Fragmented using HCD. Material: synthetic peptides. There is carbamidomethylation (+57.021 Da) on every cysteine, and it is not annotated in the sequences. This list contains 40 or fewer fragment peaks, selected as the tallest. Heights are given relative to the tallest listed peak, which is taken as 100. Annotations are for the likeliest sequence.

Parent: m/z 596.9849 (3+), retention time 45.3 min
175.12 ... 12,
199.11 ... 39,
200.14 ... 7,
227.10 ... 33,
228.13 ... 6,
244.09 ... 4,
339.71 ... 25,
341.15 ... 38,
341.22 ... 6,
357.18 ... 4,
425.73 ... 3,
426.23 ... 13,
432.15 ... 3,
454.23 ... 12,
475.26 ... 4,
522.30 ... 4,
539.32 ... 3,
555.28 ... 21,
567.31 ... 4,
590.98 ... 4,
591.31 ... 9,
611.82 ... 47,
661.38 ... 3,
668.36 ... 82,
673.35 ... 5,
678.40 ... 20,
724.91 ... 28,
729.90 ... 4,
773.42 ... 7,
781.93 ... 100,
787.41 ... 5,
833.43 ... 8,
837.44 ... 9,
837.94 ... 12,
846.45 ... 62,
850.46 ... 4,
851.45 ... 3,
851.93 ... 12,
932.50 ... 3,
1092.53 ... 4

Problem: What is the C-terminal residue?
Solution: Arginine [R].

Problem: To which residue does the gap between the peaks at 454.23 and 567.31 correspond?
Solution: A difference of 113.08 is observed; it matches leucine or isoleucine (L/I), residue mass 113.08.

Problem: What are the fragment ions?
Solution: 175.12 y1 | 678.40 y5 | 339.71 y5²⁺ | 850.46 y7 | 425.73 y7²⁺ | 475.26 y8²⁺ | 555.28 y9²⁺ | 611.82 y10²⁺ | 668.36 y11²⁺ | 724.91 y12²⁺ | 781.93 y13²⁺ | 846.45 y14²⁺ | 227.10 b2 | 341.15 b3 | 454.23 b4 | 567.31 b5 | 661.38 y5-NH3 | 833.43 y7-NH3 | 932.50 y8-NH3 | 1092.53 y9-NH3 | 773.42 y13-NH3²⁺ | 837.44 y14-H2O²⁺ | 837.94 y14-NH3²⁺ | 199.11 a2 | 426.23 a4 | 539.32 a5 | 590.98 precursor-H2O³⁺ | 591.31 precursor-NH3³⁺ | 200.14 internal NI-CO | 228.13 internal NI | 244.09 internal EN | 357.18 internal ENI | 432.15 internal CVGD

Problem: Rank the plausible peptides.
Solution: PENILLCVGDAYIRR
Probability: 99%

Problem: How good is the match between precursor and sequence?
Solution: Compared with the calculated m/z (596.9857), the error amounts to -1.3 ppm.

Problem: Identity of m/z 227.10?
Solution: The m/z 227.10 peak is b2, meaning the first 2 residues (PE), charge 1+.

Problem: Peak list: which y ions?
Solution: y1, y5, y7, y8, y9, y10, y11, y12, y13 and y14.

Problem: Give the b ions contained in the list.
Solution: b2, b3, b4 and b5.